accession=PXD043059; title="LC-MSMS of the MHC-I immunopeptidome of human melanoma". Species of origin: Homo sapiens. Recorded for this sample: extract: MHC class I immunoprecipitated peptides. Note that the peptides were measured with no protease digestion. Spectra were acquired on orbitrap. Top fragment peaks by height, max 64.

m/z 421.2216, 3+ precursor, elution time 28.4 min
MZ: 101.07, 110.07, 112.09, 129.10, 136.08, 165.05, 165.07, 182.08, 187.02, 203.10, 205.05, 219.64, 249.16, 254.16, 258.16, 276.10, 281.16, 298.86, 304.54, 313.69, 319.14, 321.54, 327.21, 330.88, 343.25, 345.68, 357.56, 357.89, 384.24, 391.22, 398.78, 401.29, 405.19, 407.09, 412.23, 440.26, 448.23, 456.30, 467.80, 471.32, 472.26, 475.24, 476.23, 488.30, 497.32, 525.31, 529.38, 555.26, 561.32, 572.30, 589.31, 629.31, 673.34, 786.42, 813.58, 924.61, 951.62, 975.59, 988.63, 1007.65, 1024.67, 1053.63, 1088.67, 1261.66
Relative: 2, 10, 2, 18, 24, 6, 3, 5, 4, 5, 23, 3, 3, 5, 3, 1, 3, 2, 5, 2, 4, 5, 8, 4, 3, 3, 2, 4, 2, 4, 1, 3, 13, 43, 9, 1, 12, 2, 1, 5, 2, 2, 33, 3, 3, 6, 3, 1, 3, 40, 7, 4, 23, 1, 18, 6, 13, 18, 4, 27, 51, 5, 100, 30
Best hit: RTM(+15.99)AITPRHY
Match confidence: 0.99
Competing matches: -
Calculated mass: 1260.6397 Da
Intensity explained: 36%
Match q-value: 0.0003
Protein match: Cytoplasmic dynein 1 heavy chain 1 (DYNC1H1, Q14204)
Fragment assignments: 182.08 [y1+], 319.14 [y2+], 475.24 [y3+], 572.30 [y4+], 673.34 [y5+], 786.42 [y6+], 258.16 [b2+], 405.19 [b3+], 203.10 [b3++], 476.23 [b4+], 589.31 [b5+], 345.68 [b6++], 472.26 [b8++], 555.26 [y4-NH3+], 412.23 [b4-CH4SO+], 525.31 [b5-CH4SO+], 448.23 [a4+], 561.32 [a5+], 1261.66 [precursor+], 391.22 [int(PRH)], 110.07 [immonium H], 112.09 [immonium R-NH3], 136.08 [immonium Y]